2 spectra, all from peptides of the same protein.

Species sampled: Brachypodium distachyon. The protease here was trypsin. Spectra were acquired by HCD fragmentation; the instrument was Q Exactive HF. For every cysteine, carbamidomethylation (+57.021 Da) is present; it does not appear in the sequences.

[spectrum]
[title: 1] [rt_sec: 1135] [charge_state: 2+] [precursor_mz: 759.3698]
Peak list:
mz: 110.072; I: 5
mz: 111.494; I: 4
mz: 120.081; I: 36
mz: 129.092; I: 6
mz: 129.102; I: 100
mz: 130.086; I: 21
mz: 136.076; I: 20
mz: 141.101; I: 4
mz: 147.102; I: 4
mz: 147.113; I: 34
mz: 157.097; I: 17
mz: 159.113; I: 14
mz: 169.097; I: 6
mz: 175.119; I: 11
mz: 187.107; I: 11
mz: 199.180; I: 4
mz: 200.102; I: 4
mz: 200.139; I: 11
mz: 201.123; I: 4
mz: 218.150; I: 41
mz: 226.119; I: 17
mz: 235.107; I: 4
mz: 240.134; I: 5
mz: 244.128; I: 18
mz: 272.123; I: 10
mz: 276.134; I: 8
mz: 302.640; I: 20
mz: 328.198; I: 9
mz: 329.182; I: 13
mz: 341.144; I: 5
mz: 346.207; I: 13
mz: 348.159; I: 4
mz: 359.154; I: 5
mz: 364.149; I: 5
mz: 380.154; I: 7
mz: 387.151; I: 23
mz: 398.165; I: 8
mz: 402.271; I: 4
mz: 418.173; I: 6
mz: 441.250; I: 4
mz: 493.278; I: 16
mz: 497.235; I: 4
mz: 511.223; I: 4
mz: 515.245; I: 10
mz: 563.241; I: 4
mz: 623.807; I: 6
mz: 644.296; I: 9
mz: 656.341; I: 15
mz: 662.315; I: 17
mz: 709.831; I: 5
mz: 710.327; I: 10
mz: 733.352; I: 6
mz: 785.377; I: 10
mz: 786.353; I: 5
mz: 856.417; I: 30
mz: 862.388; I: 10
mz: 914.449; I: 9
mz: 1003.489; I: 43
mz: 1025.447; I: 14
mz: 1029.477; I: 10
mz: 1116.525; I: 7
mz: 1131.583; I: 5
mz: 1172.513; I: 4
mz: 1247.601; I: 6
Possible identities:
1. VGDDKFAEYFQAK (0.99)
Annotation: 147.11: y1, 218.15: y2, 346.21: y3, 493.28: y4, 656.34: y5, 785.38: y6, 856.42: y7, 1003.49: y8, 1131.58: y9, 623.81: y10^2, 709.83: y12^2, 157.10: b2, 272.12: b3, 387.15: b4, 515.25: b5, 662.32: b6, 733.35: b7, 862.39: b8, 1025.45: b9, 1172.51: b10, 130.09: y1-NH3, 200.14: y2-H2O, 201.12: y2-NH3, 328.20: y3-H2O, 329.18: y3-NH3, 497.24: b5-H2O, 644.30: b6-H2O, 129.10: a2, 244.13: a3, 359.15: a4, 200.10: internal QA, 276.13: internal FQ, 364.15: internal AEY, 120.08: F immonium, 136.08: Y immonium

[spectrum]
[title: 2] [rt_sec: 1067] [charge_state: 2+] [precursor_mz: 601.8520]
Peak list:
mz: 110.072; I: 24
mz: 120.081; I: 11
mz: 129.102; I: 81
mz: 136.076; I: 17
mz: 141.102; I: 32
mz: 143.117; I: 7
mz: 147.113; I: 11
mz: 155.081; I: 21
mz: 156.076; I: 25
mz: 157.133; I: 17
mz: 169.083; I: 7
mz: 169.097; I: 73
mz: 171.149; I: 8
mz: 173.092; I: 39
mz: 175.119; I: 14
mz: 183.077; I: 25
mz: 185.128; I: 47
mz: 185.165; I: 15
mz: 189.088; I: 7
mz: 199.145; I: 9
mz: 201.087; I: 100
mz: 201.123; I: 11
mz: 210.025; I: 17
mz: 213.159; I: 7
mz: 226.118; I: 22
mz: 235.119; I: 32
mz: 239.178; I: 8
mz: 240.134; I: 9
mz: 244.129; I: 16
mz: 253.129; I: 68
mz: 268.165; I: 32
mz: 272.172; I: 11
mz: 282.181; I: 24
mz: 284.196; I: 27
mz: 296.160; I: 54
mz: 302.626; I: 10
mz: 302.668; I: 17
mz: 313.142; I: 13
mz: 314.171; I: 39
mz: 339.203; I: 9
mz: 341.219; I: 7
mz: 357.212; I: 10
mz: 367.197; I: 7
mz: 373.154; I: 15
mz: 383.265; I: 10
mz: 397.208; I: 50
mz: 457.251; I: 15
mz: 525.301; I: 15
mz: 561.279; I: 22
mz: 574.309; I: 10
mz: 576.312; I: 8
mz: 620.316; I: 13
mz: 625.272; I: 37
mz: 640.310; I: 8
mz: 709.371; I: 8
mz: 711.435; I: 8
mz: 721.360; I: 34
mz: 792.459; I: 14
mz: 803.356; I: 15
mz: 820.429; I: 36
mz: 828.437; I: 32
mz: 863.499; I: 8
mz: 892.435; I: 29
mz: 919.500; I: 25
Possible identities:
1. LAVVVTYGQPR (0.99)
Annotation: 175.12: y1, 272.17: y2, 457.25: y4, 620.32: y5, 721.36: y6, 820.43: y7, 919.50: y8, 185.13: b2, 284.20: b3, 383.27: b4, 157.13: a2, 136.08: Y immonium

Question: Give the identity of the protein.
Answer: Fungal lipase-type domain-containing protein (LOC100843563, I1HLP5).

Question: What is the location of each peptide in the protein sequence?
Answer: LAVVVTYGQPR (373-383), VGDDKFAEYFQAK (384-396).

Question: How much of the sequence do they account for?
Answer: Residue count: 24 covered of 528 total (5%).